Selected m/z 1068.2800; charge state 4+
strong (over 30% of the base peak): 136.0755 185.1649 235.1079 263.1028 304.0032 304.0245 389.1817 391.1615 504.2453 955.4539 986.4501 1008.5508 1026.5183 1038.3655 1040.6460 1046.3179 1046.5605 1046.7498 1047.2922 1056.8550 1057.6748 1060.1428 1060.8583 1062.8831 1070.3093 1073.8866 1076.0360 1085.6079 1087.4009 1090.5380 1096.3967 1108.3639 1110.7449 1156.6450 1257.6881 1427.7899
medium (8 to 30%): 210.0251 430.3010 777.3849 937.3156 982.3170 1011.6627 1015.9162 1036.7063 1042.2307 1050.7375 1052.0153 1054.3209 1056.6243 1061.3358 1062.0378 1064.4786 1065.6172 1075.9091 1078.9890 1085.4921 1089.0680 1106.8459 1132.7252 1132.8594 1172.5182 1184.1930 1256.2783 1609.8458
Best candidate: DFQLC[+57.0215]C[+57.0215]QTPTDLHAHFLADALTSEAGLTANQYHLGLLK
Reliability: 0.60
Next best: another sequence or form (0.40)
Peaks accounted for:
391.1615	b3
235.1079	a2
1156.6450	y10
263.1028	b2
1257.6881	y11
504.2453	b4
1427.7899	y13
1085.6079	y9
136.0755	imm. Y
1609.8458	y15-H2O
430.3010	y4
1256.2783	y34^3+

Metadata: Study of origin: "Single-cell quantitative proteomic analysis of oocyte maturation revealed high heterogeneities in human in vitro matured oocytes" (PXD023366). The biological material was derived from Homo sapiens. Single-cell label-free proteomics compared human oocytes at the germinal vesicle (immature) stage with metaphase II oocytes matured in vitro or in vivo, to describe protein changes during maturation and heterogeneity of in vitro matured oocytes. Several oocytes were often taken from the same donor. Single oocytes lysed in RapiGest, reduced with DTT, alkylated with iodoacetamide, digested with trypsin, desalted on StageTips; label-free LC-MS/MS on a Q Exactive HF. Recorded for this sample: material: oocyte (single cell); time: germinal vesicle stage; treatment: none (immature). The proteins underwent trypsin digestion. Run on Q Exactive HF, fragmented with HCD.